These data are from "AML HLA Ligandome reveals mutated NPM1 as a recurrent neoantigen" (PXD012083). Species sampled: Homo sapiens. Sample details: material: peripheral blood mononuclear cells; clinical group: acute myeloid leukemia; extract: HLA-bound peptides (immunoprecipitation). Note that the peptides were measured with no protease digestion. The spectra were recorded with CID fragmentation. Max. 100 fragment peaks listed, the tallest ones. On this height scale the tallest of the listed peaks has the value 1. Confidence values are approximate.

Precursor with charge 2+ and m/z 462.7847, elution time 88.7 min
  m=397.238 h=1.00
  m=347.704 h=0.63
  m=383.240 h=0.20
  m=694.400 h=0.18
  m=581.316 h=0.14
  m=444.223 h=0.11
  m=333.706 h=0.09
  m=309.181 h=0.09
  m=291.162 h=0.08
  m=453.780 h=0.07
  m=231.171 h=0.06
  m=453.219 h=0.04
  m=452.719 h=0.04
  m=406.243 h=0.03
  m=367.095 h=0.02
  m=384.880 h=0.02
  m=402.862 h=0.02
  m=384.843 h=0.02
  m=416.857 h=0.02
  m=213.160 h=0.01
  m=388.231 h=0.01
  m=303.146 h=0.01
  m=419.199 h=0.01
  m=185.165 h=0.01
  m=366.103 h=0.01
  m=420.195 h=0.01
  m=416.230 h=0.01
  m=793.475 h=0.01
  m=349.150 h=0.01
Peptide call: SRISHLVL, 90%
Share of listed intensity explained: 74%
Cleavages seen: 3 of 7
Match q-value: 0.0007
Measured neutral mass: 923.555 Da
Peak labels: y2 231.171 | b5 581.316 | b5(2+) 291.162 | b6 694.400 | b6(2+) 347.704 | b7 793.475 | b7(2+) 397.238 | y2-H2O 213.160 | b7-H2O(2+) 388.231 | precursor-H2O(2+) 453.780